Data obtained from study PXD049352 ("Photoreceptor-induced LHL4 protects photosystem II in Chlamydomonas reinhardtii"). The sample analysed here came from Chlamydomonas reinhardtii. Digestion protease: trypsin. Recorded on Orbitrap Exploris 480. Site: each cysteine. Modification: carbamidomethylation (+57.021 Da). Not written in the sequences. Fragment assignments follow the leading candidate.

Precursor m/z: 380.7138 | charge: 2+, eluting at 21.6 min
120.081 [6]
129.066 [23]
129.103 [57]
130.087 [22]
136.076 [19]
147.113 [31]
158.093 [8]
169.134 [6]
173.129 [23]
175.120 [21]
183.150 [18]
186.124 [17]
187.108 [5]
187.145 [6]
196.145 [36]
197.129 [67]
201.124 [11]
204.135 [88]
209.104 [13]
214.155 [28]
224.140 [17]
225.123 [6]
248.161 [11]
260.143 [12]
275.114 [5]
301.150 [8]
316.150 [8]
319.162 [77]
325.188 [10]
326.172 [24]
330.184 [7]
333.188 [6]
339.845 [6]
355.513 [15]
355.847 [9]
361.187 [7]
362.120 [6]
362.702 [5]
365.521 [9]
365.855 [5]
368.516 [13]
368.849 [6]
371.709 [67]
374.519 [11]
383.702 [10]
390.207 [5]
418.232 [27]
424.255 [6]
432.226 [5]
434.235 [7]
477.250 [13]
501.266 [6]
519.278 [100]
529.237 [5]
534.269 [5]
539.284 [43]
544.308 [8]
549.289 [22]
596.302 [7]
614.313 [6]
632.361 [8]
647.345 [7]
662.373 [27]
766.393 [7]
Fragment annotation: y1+ +K at 147.113; y2+ +G at 204.135; y3+ +D at 319.162; y4+ +V at 418.232; y5+ +T at 519.278; y5++ at 260.143; y6+ +I at 632.361; b6+ at 614.313; y1-H2O+ at 129.103; y1-NH3+ at 130.087; y2-H2O+ at 186.124; y2-NH3+ at 187.108; y3-H2O+ at 301.150; y5-H2O+ at 501.266; b2-H2O+ at 224.140; b2-NH3+ at 225.123; b3-H2O+ at 325.188; b3-NH3+ at 326.172; b4-H2O+ at 424.255; b5-H2O+ at 539.284; b6-H2O+ at 596.302; a2+ at 214.155; p-H2O++ at 371.709; TV-CO internal at 173.129; TV internal at 201.124; TVD internal at 316.150
Sequence: QITVDGK - very strong
Chemical formula: C32H57N9O12
Protein match: hexokinase (CHLRE_02g117500v5, A8JGU7)